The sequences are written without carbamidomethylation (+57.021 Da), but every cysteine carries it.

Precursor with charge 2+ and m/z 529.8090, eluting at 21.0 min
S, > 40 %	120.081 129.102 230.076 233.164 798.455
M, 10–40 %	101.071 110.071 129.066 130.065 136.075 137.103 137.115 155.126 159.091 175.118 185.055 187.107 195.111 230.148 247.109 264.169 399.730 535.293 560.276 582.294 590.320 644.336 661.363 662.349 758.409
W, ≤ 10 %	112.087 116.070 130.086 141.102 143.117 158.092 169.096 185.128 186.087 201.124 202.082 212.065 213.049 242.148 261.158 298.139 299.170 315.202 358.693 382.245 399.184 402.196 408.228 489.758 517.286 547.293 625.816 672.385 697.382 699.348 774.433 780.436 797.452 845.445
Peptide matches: not identified

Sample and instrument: The sample is from Homo sapiens. Sample conditions: strain: HEK293T; material: nuclear extract pull-down; extract: mononucleosome pull-down, in-gel digest; bait: H2AK119ub1 mononucleosome and unmodified H2A mononucleosome mixed. Protease: trypsin. The peptide ions were fragmented by HCD; the mass spectrometer was Q Exactive.